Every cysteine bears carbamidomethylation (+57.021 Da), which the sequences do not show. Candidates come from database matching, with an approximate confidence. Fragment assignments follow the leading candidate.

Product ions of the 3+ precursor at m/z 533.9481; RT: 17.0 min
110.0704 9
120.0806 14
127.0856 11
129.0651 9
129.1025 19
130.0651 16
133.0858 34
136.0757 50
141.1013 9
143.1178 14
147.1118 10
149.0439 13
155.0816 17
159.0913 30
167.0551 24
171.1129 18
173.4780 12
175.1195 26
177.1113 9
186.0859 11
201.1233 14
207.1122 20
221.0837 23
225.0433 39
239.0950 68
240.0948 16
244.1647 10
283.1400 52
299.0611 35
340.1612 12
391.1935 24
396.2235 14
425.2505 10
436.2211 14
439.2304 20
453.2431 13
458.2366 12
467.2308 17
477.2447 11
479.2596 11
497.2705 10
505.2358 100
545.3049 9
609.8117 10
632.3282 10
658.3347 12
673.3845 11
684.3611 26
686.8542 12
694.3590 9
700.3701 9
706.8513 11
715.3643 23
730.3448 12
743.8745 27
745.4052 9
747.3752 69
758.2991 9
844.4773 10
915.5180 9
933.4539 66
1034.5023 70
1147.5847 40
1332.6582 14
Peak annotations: 127.0856 = int. GP-28 | 143.1178 = a2 | 155.0816 = int. GP | 159.0913 = W immonium | 171.1129 = b2 | 175.1195 = y1 | 186.0859 = int. GQ | 283.1400 = int. PGQ | 340.1612 = int. GPGQ | 391.1935 = y3 | 396.2235 = int. PGQL | 425.2505 = a5 | 436.2211 = b5-17 | 453.2431 = b5 | 467.2308 = y6^2 | 477.2447 = y11^3 | 497.2705 = int. PGQLT | 505.2358 = y4 | 706.8513 = y11-17^2 | 715.3643 = y11^2 | 730.3448 = y5-17 | 743.8745 = y12^2 | 747.3752 = y5 | 933.4539 = y6 | 1034.5023 = y7 | 1147.5847 = y8 | 1332.6582 = y10
Candidate sequences: {"LGPGQLTWK(+114.04)NSER": 0.99}
Molecular formula: C69H110N22O22
Mass error: +3.7 ppm
Source protein: Rhomboid domain-containing protein 3 (Rhbdd3, Q8BP97)
Position in protein: 260-272
Organism: Mus musculus
Observed mass: 1598.822 Da

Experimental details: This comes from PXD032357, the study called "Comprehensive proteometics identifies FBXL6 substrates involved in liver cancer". Origin (species): Mus musculus. Digest: trypsin. Peptides were fragmented with HCD and the spectra were recorded on Orbitrap Fusion.